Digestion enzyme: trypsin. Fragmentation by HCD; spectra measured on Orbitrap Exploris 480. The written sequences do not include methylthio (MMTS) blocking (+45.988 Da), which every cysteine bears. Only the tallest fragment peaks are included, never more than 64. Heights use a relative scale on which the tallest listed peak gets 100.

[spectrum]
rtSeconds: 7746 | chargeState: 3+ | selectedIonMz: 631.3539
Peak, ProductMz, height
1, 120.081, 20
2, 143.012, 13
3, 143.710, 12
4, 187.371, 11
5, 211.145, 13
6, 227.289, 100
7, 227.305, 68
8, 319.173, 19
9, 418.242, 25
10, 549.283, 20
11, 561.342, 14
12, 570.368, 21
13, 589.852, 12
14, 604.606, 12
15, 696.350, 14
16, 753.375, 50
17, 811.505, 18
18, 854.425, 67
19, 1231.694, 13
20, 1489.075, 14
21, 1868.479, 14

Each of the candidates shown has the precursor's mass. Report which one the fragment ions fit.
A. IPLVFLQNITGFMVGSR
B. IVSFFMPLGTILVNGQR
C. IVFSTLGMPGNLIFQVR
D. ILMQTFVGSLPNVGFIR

Candidate A, IPLVFLQNITGFMVGSR. The counts of b and y ions that match are 9 for A, 0 for B, 0 for C and 0 for D.

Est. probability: 99%
Assignments:
immonium F	120.081
b2	211.145
y3	319.173
y4	418.242
y5	549.283
b5	570.368
y6	696.350
y7	753.375
b7	811.505
y8	854.425